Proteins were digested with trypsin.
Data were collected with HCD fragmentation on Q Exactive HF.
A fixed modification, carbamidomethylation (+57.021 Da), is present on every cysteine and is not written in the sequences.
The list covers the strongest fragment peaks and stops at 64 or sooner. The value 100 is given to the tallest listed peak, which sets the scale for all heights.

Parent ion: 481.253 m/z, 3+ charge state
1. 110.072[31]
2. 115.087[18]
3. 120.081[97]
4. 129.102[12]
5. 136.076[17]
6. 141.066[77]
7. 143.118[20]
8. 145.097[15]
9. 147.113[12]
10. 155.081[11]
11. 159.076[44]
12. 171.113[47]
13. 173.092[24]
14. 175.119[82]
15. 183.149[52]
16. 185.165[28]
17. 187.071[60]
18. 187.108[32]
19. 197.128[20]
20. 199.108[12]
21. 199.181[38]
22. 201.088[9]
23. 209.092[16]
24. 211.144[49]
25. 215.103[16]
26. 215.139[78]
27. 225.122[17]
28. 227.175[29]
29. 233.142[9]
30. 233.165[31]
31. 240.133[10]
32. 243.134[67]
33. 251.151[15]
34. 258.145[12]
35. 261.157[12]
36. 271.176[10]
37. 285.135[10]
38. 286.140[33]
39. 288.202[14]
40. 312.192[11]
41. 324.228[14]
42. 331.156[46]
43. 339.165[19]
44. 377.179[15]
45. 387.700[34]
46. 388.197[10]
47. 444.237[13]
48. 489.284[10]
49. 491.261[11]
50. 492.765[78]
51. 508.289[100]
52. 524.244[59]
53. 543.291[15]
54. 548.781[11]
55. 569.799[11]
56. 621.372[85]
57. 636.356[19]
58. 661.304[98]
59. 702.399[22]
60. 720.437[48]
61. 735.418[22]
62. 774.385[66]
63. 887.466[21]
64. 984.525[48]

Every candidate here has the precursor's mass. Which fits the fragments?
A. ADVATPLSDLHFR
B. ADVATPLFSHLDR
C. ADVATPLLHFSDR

Choose C, ADVATPLLHFSDR.

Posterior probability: 0.99
Peak labels: imm H = 110.07; imm F = 120.08; int. VA-CO = 143.12; int. AT-CO = 145.10; int. AT-H2O = 155.08; a2 = 159.08; int. VA = 171.11; int. AT = 173.09; y1 = 175.12; int. PL-CO = 183.15; b2 = 187.07; int. DV-CO = 187.11; int. TP = 199.11; int. LL-CO = 199.18; int. PL = 211.14; int. DV = 215.10; int. LL = 227.18; int. LH = 251.15; a3 = 258.15; int. HF = 285.14; b3 = 286.14; int. TPL = 312.19; int. PLL = 324.23; y5++ = 331.16; b4-H2O = 339.17; y3 = 377.18; y6++ = 387.70; y7++ = 444.24; y8++ = 492.77; y4 = 524.24; y9++ = 543.29; y10-H2O++ = 569.80; y5 = 661.30; y6 = 774.39; y7 = 887.47; y8 = 984.53